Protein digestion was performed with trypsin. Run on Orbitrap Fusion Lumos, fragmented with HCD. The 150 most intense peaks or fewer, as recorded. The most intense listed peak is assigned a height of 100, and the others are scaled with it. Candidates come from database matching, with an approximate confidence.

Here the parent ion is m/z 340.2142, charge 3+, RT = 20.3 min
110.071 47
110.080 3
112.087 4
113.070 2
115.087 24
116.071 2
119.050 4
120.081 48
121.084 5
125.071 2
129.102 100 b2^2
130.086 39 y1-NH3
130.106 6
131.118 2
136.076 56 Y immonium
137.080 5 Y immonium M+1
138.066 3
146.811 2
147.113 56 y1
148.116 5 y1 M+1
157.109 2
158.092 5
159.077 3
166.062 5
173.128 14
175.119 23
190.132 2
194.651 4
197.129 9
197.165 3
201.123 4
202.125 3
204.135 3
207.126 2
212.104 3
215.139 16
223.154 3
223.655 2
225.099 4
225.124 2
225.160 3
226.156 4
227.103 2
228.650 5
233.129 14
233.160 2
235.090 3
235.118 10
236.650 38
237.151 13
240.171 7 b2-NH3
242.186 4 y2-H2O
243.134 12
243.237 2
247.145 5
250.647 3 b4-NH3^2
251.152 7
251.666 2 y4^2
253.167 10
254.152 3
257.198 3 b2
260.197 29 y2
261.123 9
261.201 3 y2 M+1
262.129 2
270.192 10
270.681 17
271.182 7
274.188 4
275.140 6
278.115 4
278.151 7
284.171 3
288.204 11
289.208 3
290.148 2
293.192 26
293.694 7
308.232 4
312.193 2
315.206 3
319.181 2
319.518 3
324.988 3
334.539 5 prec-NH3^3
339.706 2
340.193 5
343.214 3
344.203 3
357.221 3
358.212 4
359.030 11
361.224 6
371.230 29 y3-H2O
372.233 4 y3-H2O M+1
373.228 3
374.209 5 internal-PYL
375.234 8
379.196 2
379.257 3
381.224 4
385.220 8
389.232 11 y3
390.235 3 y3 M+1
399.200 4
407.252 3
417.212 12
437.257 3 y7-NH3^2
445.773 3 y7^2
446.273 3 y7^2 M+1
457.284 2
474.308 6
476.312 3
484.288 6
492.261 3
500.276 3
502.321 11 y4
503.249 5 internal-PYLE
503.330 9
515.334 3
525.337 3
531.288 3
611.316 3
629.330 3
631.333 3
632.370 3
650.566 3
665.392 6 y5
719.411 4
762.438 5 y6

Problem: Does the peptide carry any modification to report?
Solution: None.

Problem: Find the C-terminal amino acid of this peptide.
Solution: Lysine [K].

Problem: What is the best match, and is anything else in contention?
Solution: KKPYLELK
Match probability: 0.99
Other possibilities: none close

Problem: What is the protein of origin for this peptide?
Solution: Ubiquitin carboxyl-terminal hydrolase 4 (USP4, Q13107), residues 414 to 421.

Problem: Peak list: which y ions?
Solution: y1, y2, y3, y4, y5, y6 and y7.

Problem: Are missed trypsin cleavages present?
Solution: Yes, 1: after K1.

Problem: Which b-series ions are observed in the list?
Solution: b2.